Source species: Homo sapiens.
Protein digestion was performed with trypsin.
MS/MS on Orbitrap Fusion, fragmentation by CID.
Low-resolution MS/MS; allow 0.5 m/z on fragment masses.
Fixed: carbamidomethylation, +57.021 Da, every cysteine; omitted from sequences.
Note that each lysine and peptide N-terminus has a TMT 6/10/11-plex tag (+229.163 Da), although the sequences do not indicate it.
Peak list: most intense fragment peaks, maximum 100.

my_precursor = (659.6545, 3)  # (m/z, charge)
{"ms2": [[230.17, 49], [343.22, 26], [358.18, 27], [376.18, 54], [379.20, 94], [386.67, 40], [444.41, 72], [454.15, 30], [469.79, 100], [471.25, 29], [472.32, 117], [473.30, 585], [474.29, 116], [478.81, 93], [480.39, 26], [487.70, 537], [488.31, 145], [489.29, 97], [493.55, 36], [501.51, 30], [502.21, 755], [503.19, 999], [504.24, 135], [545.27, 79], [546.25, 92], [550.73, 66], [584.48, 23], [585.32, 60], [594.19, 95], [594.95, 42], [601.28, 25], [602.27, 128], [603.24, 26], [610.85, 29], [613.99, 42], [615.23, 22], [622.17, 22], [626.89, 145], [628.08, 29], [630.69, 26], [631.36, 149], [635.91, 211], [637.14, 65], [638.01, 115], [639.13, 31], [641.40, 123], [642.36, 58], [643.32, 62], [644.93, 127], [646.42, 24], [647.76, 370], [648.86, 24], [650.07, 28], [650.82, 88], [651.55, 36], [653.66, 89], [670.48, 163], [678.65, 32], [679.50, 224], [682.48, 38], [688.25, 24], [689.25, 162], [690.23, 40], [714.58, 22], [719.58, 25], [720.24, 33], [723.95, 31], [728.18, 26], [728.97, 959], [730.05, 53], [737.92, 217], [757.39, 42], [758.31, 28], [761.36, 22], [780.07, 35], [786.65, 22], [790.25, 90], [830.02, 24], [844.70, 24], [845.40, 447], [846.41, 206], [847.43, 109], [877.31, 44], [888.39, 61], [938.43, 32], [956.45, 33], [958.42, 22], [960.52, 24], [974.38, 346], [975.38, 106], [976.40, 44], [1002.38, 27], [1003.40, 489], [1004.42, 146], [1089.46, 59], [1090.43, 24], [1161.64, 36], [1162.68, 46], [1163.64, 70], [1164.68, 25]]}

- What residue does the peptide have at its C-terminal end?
  The residue is arginine (R).

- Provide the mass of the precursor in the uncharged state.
  1975.942 Da, i.e. (m/z − 1.00728) × 3.

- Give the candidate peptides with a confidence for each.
  HIYNMDPSTSVPCAR, 0.99

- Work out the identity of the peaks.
  b4++: 379.20
y9-H2O++: 478.81
y9++: 487.70
b6++: 502.21
y4: 503.19
y4 isotope: 504.24
y10++: 545.27
b7++: 550.73
b8++: 594.19
y5: 602.27
y5 isotope: 603.24
y11++: 610.85
b9-H2O++: 635.91
b3: 643.32
b9++: 644.93
prec-H2O+++: 653.66
b10-H2O++: 679.50
b10++: 688.25
y6: 689.25
y6 isotope: 690.23
b11-H2O++: 728.97
b11++: 737.92
b4: 757.39
y7: 790.25
y8: 877.31
b5: 888.39
y9: 974.38
y9 isotope: 975.38
b6: 1003.40
b6 isotope: 1004.42
y10: 1089.46
y10 isotope: 1090.43

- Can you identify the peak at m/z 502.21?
  Assignment for m/z 502.21: b6++, i.e. the first 6 residues (HIYNMD), charge 2+.

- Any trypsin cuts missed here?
  Zero.

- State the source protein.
  Laminin subunit alpha-4 (LAMA4, Q16363), residues 1023 to 1037.

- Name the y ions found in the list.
  y4, y5, y6, y7, y8, y9, y10 and y11.